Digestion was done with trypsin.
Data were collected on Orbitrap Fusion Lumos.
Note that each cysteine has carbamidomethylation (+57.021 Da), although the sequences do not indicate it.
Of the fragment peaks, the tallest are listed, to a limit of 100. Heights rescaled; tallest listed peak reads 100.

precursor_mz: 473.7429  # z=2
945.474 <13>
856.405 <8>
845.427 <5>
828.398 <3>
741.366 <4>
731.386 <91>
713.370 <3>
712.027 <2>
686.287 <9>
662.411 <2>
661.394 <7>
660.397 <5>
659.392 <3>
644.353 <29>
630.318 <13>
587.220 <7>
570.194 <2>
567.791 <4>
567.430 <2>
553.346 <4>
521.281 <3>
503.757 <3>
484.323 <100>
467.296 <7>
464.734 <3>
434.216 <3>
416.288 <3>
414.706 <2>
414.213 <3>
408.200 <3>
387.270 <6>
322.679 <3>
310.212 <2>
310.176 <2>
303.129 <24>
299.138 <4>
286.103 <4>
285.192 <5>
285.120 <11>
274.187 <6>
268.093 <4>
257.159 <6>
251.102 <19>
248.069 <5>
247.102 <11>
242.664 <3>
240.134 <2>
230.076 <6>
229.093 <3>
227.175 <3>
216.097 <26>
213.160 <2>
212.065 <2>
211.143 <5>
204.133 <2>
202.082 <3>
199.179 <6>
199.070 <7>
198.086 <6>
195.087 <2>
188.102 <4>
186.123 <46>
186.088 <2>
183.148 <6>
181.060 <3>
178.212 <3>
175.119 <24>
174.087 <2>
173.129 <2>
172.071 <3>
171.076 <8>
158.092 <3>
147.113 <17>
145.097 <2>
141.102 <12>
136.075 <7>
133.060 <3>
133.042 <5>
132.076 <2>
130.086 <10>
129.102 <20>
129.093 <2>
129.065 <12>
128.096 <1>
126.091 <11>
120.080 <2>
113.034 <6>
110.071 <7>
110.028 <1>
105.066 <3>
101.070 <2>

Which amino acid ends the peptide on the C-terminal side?
It is arginine (R).

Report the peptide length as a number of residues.
A total of 8 residues.

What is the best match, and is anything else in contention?
TNSCPIVR
Assignment confidence: near certain

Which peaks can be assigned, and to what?
133.042 Imm-C(cam) | 158.092 y1-NH3 | 174.087 internal NS-CO | 175.119 y1 | 183.148 internal PI-CO | 188.102 a2 | 198.086 b2-H2O | 199.070 b2-NH3 | 202.082 internal NS | 211.143 internal PI | 213.160 internal IV | 216.097 b2 | 242.664 y4++ | 248.069 internal SC | 257.159 y2-NH3 | 274.187 y2 | 285.120 b3-H2O | 286.103 b3-NH3 | 303.129 b3 | 310.212 internal PIV | 322.679 y5++ | 387.270 y3 | 414.213 y7-H2O++ | 414.706 y7-NH3++ | 464.734 prec-H2O++ | 467.296 y4-NH3 | 484.323 y4 | 644.353 y5 | 713.370 y6-H2O | 731.386 y6 | 828.398 y7-NH3 | 845.427 y7

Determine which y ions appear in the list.
y1, y2, y3, y4, y5, y6 and y7.

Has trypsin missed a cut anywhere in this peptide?
None were missed.

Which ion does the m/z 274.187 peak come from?
For m/z 274.187, the assignment is y2: the last 2 residues (VR), charge 1+.

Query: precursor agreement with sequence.
By calculation the m/z is 473.7424, which means an error of +1.1 ppm.